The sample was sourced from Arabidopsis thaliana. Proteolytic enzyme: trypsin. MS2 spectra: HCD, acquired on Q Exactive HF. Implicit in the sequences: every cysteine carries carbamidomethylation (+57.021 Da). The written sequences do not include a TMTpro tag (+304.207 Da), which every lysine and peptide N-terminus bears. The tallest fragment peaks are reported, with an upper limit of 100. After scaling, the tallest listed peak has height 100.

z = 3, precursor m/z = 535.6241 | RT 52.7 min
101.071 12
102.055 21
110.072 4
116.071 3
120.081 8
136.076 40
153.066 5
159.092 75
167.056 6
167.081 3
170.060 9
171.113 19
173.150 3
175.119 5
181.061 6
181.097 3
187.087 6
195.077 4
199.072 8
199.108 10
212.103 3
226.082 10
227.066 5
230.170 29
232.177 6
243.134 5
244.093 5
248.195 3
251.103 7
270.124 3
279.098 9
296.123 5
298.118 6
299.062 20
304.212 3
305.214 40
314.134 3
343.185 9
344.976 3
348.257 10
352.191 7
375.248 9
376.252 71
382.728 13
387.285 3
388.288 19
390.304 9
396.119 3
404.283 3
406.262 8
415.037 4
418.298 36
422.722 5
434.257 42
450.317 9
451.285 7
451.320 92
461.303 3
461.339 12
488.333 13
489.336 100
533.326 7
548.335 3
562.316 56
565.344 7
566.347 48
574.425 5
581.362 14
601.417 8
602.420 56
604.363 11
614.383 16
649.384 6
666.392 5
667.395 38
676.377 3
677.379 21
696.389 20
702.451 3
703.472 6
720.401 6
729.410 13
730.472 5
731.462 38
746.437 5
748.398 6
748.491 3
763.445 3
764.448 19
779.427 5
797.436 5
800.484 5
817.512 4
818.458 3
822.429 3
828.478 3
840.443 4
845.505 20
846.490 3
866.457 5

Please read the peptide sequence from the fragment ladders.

The precursor appears at m/z 535.6241 with charge 3+; its neutral mass is 1603.850 Da.

Reading from the C-terminal end, the y series starts at water plus a proton (19.018):
y1 451.320: +432.302 = K(+304.21)
y2 614.383: +163.063 = Y
y3 729.410: +115.027 = D
Gap between the last y ion and the whole peptide (MH+): 875.45 = a stretch of undetermined residues

The b ladder begins at 1.007 (a proton) and is read from the N-terminus:
b1 434.257: +433.250 = E with the terminal +304.21
b2 562.316: +128.059 = Q
b3 748.398: +186.082 = W

Between the cleavages of b 748.398 and y 729.410, by the precursor mass: 128.06 = Q

The matched peptide reads EQWQDYK and has a calculated mass of 1603.849 Da.

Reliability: 0.95
Marked peaks: imm. Q at 101.071, imm. E at 102.055, imm. Y at 136.076, imm. W at 159.092, cleaved tag at 305.214, a1 at 406.262, b1 at 434.257, y1 at 451.320, b2 at 562.316, y2 at 614.383, a3 at 720.401, y3 at 729.410, b3 at 748.398, y4-NH3 at 840.443